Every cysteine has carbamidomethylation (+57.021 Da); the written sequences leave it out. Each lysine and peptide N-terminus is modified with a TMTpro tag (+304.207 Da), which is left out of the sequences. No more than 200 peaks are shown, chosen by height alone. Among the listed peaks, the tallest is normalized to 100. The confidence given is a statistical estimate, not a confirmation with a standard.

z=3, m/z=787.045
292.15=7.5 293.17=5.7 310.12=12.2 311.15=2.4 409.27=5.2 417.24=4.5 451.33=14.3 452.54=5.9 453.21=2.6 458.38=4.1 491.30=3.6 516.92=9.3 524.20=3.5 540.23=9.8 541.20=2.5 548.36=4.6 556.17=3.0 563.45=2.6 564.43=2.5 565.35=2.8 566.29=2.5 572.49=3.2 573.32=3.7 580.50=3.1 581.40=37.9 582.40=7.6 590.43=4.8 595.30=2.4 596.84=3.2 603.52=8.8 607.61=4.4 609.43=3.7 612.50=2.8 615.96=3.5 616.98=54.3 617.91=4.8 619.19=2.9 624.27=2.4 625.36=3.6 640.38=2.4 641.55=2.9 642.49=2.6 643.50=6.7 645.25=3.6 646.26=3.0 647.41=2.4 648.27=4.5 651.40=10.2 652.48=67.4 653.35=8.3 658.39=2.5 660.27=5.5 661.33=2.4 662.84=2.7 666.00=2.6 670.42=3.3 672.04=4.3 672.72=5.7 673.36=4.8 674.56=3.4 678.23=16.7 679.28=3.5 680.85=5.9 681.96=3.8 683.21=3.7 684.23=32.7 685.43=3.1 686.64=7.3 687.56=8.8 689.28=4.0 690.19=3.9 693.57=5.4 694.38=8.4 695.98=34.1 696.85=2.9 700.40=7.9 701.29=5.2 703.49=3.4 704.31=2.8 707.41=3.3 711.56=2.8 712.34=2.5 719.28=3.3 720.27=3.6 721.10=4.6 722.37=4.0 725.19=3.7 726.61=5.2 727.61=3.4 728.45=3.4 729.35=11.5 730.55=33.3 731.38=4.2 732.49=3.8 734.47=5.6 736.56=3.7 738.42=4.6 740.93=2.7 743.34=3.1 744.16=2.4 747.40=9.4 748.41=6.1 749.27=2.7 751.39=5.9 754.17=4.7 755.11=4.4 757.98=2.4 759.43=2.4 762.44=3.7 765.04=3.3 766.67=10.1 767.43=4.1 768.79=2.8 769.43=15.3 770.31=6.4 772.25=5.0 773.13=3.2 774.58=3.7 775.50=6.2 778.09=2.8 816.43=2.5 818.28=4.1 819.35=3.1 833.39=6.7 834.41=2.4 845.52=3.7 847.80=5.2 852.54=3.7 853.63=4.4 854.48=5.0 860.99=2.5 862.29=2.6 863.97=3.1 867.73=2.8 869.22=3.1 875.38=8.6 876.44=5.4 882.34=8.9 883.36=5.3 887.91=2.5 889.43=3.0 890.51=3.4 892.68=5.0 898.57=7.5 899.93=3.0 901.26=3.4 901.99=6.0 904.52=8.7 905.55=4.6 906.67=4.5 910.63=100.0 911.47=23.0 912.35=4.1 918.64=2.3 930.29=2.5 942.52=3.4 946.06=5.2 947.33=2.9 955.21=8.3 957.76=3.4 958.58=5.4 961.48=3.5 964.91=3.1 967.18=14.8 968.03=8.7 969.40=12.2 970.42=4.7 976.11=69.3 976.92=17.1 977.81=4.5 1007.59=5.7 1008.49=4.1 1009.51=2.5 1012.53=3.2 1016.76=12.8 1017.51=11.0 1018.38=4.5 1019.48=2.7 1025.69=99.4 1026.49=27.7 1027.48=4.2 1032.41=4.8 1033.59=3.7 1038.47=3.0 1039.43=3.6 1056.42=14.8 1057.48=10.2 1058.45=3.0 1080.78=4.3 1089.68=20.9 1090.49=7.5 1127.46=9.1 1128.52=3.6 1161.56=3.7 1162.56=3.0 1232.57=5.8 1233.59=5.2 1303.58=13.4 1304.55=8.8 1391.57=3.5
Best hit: WVNEAQEAASSDNIMVQY (confidence 90%)
Monoisotopic mass: 2358.1123 Da; Share of listed intensity explained: 47%; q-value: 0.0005; Neutral mass: 2358.113 Da; Specificity: one end was not made by the enzyme; Order taken from the database: V2-E4, D12-I14
Fragment annotation: y(2) = 310.12, y(3) = 409.27, b(1) = 491.30, b(6)²⁺ = 516.92, y(4) = 540.23, y(4) 13C = 541.20, b(7)²⁺ = 581.40, b(8)²⁺ = 616.98, b(9)²⁺ = 652.48, b(10)²⁺ = 695.98, b(11)-H2O²⁺ = 730.55, b(4) = 833.39, b(4) 13C = 834.41, y(7) = 882.34, y(7) 13C = 883.36, b(5) = 904.52, b(5) 13C = 905.55, b(14)²⁺ = 910.63, b(15)-H2O²⁺ = 967.18, y(8) = 969.40, y(8) 13C = 970.42, b(15)²⁺ = 976.11, b(16)-H2O²⁺ = 1016.76, b(16)²⁺ = 1025.69, b(6) = 1032.41, b(6) 13C = 1033.59, y(9) = 1056.42, y(9) 13C = 1057.48, b(17)²⁺ = 1089.68, y(10) = 1127.46, y(10) 13C = 1128.52, b(7) = 1161.56, b(7) 13C = 1162.56, b(8) = 1232.57, b(8) 13C = 1233.59, b(9) = 1303.58, b(9) 13C = 1304.55

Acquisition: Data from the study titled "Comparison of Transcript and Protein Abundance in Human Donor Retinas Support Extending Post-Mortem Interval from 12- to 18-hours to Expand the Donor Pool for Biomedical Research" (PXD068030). Taxon: Homo sapiens. Experimental condition: material: retina (macular punch inferior to fovea); mixed in multiplex: post-mortem interval 12 h and 18 h, 7 donors; fraction: high pH fraction 21% acetonitrile. enzyme=trypsin. Acquisition details: instrument Orbitrap Eclipse, fragmentation CID. Fragment tolerance: 0.5 m/z.